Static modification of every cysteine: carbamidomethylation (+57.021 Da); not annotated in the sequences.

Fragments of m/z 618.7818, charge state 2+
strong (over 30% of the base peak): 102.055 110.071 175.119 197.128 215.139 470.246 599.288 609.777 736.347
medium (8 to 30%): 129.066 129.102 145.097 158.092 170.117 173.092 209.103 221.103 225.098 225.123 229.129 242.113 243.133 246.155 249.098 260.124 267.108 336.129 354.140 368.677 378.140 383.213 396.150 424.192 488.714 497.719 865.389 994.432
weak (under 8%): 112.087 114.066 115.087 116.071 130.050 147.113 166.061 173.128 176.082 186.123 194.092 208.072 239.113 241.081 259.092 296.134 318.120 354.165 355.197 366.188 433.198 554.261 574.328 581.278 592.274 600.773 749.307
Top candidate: EIEEHESHAR, probability 99%
PTMs: none; Matched intensity: 78%; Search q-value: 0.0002; Source protein: ATPase inhibitor, mitochondrial (bma-mai-2, A0A0H5S4E0); Species: Brugia malayi; Measured neutral mass: 1235.549 Da
Marked peaks: 102.06 -> a1, 110.07 -> imm(H), 112.09 -> imm(R-NH3), 158.09 -> y1-NH3, 175.12 -> y1, 209.10 -> internal-HA, 215.14 -> a2, 225.10 -> internal-SH, 225.12 -> b2-H2O, 229.13 -> y2-NH3, 239.11 -> internal-EH-CO, 241.08 -> internal-EE-H2O, 243.13 -> b2, 246.16 -> y2, 249.10 -> internal-EH-H2O, 259.09 -> internal-EE, 267.11 -> internal-EH, 296.13 -> internal-SHA, 336.13 -> internal-HES-H2O, 354.14 -> internal-HES, 354.17 -> b3-H2O, 366.19 -> y3-NH3, 368.68 -> y6 2+, 378.14 -> internal-EEH-H2O, 383.21 -> y3, 396.15 -> internal-EEH, 424.19 -> y7-H2O 2+, 433.20 -> y7 2+, 470.25 -> y4, 488.71 -> y8-H2O 2+, 497.72 -> y8 2+, 554.26 -> y9 2+, 581.28 -> y5-H2O, 599.29 -> y5, 609.78 -> p-H2O 2+, 736.35 -> y6, 749.31 -> b6-H2O, 865.39 -> y7, 994.43 -> y8

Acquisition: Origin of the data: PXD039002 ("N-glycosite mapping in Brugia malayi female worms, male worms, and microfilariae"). The sample was sourced from Brugia malayi. The sample: material: microfilariae; time: microfilariae; treatment: PNGase F deglycosylation in 18O water; extract: total tryptic peptides (no enrichment). The sample was digested using trypsin. The spectra come from Q Exactive, and fragmentation was by HCD.